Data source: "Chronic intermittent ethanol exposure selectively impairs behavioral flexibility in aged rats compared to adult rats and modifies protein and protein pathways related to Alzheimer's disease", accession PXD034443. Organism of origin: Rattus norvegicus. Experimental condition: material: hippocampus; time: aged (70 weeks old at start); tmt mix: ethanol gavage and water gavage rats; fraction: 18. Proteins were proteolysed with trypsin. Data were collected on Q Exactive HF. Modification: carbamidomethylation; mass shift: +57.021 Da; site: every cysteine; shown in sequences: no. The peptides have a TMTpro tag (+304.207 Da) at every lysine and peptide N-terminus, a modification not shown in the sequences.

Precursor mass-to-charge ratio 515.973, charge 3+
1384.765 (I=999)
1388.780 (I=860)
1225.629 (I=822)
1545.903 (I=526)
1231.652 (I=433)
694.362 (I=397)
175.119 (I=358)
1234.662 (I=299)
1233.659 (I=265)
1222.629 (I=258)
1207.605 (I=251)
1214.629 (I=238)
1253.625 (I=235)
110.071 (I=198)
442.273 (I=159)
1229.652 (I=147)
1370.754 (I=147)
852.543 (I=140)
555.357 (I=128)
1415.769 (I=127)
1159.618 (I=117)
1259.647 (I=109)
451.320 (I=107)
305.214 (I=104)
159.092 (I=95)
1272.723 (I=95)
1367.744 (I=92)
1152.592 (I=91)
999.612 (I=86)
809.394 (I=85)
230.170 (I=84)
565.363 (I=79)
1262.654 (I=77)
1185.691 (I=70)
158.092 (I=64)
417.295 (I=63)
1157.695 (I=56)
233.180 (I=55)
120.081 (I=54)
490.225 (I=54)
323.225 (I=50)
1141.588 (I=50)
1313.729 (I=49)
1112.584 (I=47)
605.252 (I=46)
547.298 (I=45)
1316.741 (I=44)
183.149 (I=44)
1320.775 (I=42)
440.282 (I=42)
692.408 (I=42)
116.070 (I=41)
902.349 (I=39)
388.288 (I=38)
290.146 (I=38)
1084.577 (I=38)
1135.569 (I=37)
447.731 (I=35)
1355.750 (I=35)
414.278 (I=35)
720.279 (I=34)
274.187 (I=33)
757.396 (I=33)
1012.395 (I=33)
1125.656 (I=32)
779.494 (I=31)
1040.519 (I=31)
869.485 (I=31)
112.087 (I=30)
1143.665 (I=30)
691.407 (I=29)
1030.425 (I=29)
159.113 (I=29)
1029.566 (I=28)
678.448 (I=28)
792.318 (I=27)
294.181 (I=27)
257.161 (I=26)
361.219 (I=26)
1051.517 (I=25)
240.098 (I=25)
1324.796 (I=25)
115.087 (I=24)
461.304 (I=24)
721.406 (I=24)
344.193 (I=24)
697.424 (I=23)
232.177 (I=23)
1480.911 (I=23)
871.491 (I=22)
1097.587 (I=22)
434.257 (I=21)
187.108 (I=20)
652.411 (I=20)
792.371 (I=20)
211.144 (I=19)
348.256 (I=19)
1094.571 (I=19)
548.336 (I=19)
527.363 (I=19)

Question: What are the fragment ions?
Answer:
* 175.119 = y1 +R
* 274.187 = y2 +V
* 361.219 = y3 +S
* 547.298 = y4 +W
* 694.362 = y5 +F
* 809.394 = y6 +D
* 852.543 = b2 +KD
* 999.612 = b3 +F
* 1185.691 = b4 +W
* 1272.723 = b5 +S
* 158.092 = y1-NH3
* 257.161 = y2-NH3
* 344.193 = y3-NH3
* 792.371 = y6-NH3
* 1157.695 = a4
* 1545.903 = precursor
* 112.087 = R-NH3 immonium
* 120.081 = F immonium
* 159.092 = W immonium
* 305.214 = cleaved tag

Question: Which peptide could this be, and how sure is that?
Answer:
  KDFWSVR [0.99]

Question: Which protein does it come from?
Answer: Agrin (Agrn, P25304), residues 1077 to 1083.

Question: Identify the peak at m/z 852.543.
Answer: m/z 852.543 corresponds to b2, i.e. the first 2 residues (KD), charge 1+.

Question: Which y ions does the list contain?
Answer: y1, y2, y3, y4, y5 and y6.

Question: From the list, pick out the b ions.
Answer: b2, b3, b4 and b5.